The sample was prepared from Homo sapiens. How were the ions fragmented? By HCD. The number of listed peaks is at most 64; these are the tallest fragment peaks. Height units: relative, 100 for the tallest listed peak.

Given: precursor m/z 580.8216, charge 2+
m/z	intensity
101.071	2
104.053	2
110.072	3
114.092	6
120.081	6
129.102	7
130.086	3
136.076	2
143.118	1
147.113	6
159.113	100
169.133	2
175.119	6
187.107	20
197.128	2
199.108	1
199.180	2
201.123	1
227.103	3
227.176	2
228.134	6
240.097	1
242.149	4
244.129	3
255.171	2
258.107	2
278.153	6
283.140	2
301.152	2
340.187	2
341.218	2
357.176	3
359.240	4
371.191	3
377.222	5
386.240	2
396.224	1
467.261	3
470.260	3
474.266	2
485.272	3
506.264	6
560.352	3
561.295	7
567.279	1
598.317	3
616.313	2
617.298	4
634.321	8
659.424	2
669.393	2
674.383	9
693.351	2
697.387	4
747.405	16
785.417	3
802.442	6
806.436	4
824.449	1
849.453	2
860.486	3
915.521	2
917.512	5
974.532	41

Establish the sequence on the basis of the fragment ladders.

The 2+ precursor at m/z 580.8216 corresponds to a neutral mass of 1159.629 Da.

Reading the y ions from the C-terminus, with water plus a proton (19.018) as the start:
y1 147.113: +128.095 = K
y2 278.153: +131.040 = M
y3 377.222: +99.069 = V
y4 506.264: +129.042 = E
y5 634.321: +128.057 = Q
y6 747.405: +113.084 = L/I
y7 860.486: +113.081 = L/I
y8 917.512: +57.026 = G
y9 974.532: +57.020 = G
Delta (MH+ - last y): 186.10 = a mass that would fit S + V

Series: b; read from: N-terminus; start: a proton (1.007):
b2 187.107: +186.100 = a mass that would fit S + V
b3 244.129: +57.022 = G
b4 301.152: +57.023 = G

Reading, N- to C-terminus: [186.100 Da]GGLLQEVMK (unresolved stretches are given as masses). I and L are not distinguished.

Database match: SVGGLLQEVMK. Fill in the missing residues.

186.100 Da is SV, whose residues add up to 186.100.
Whole peptide: calculated 1159.627 Da, measured 1159.629.

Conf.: 0.99
Peak annotations:
101.071 → imm Q
104.053 → imm M
129.102 → y1-H2O
130.086 → y1-NH3
147.113 → y1
159.113 → a2
187.107 → b2
199.180 → internal LL-CO
227.176 → internal LL
228.134 → internal GGL
240.097 → internal QE-H2O
242.149 → internal LQ
244.129 → b3
258.107 → internal QE
278.153 → y2
283.140 → b4-H2O
301.152 → b4
341.218 → internal GGLL
357.176 → internal QEV
371.191 → internal LQE
377.222 → y3
396.224 → b5-H2O
470.260 → internal LQEV
506.264 → y4
616.313 → y5-H2O
617.298 → y5-NH3
634.321 → y5
747.405 → y6
860.486 → y7
917.512 → y8
974.532 → y9